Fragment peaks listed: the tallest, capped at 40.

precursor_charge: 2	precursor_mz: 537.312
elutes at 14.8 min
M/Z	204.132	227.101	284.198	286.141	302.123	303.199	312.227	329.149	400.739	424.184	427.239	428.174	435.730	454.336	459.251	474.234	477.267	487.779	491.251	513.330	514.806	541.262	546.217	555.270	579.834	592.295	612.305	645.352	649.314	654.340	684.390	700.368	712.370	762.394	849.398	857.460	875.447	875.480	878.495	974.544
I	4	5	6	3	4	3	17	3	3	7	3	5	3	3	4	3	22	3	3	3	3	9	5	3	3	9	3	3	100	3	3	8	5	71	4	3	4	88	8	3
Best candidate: VVLLGDSSVGK
Confidence: 99%
PTMs: none | Chemical formula: C47H84N12O16 | Intensity explained: 76% | Source protein: GTP-binding protein YPT10 (YPT10, P38146)
Fragment assignments:
mz,ion
204.132,y2
284.198,internal-LLG
286.141,internal-LGD
303.199,y3
312.227,b3
459.251,y5-H2O
477.267,y5
487.779,y10++
592.295,y6
649.314,y7
684.390,b7
762.394,y8
857.460,y9-H2O
875.480,y9
974.544,y10

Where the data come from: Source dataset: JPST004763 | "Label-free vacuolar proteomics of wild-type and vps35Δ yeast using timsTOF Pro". The specimen is from Saccharomyces cerevisiae. Experimental condition: strain: BY4741; material: isolated vacuoles; genotype: wild type; time: stationary phase. The protease here was trypsin. Instrument = timsTOF Pro.